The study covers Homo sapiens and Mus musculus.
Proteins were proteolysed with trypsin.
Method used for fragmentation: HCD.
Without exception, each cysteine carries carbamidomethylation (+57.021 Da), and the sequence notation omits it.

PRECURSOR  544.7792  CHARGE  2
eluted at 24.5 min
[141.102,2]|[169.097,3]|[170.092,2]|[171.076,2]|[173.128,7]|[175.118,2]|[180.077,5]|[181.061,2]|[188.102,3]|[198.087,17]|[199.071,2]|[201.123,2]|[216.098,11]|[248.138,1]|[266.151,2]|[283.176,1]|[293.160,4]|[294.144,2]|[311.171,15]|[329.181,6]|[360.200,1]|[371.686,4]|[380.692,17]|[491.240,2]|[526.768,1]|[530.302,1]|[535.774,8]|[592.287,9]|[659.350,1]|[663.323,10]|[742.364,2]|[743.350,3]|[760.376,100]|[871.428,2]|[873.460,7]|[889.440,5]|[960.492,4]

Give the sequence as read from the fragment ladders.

The 2+ precursor ion, m/z 544.7792, has neutral mass 1087.544 Da.

The y ladder begins at 19.018 (water plus a proton) and is read from the C-terminus:
y1 175.118: +156.100 = R
y3 360.200: +185.082 = a gap that could be A + N, or G + Q
y4 491.240: +131.040 = M
y5 592.287: +101.047 = T
y6 663.323: +71.036 = A
y7 760.376: +97.053 = P
y8 873.460: +113.084 = L/I
y9 960.492: +87.032 = S
From the final y ion to the full peptide (MH+): 128.06 = Q

With a proton (1.007) as the starting point, the b ladder from the N-terminus reads:
b2 216.098: +215.091 = a gap that could be N + T, or Q + S
b3 329.181: +113.083 = L/I

From these steps alone: QSLPATM<185.082>R. Any L could be I.

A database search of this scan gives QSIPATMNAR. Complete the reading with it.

185.082: NA, 185.080 by calculation
Peptide mass: 1087.544 Da (calculated).

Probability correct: 99%
Marked peaks: 175.118 [y1]; 360.200 [y3]; 491.240 [y4]; 592.287 [y5]; 663.323 [y6]; 760.376 [y7]; 380.692 [y7^2+]; 873.460 [y8]; 960.492 [y9]; 216.098 [b2]; 329.181 [b3]; 742.364 [y7-H2O]; 743.350 [y7-NH3]; 371.686 [y7-H2O^2+]; 198.087 [b2-H2O]; 199.071 [b2-NH3]; 311.171 [b3-H2O]; 188.102 [a2]; 535.774 [precursor-H2O^2+]; 141.102 [internal PA-CO]; 169.097 [internal PA]; 173.128 [internal SI-CO]; 201.123 [internal SI]